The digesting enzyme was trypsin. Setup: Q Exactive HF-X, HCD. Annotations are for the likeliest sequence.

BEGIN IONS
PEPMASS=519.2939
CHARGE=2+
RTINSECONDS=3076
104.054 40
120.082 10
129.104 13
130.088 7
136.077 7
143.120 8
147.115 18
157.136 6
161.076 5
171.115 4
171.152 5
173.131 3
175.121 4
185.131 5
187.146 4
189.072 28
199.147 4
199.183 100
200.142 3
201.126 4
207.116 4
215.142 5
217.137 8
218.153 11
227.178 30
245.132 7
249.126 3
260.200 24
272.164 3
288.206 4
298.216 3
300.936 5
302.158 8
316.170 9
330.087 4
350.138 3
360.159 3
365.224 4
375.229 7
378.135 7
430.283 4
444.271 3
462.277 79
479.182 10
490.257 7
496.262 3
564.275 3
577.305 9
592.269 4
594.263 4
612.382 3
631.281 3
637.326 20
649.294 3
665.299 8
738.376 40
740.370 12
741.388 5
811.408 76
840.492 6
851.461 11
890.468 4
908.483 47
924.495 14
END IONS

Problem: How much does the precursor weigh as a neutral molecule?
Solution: 1036.573 Da; that is (m/z − 1.00728) times 2.

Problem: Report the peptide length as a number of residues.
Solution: 9 amino acid residues.

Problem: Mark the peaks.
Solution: y1 147.12; y2 218.15; y3 365.22; y4 462.28; y5 577.31; y6 740.37; y7 811.41; y8 924.50; b2 227.18; b3 298.22; y1-H2O 129.10; y1-NH3 130.09; y2-H2O 200.14; y2-NH3 201.13; a2 199.18; int(IA-CO) 157.14; int(IA) 185.13; int(PF-CO) 217.14; int(PF) 245.13; int(PFA) 316.17; int(AYD) 350.14; int(DPF) 360.16; imm F 120.08; imm Y 136.08

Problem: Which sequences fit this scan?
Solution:
1. IIAYDPFAK, probability 99%
Probably mixed in: MGLTFDDIK (2+), giving b2 189.07; y2 260.20; b3 302.16; y3 375.23; y4 490.26; y5 637.33; y6 738.38; y7 851.46; y8 908.48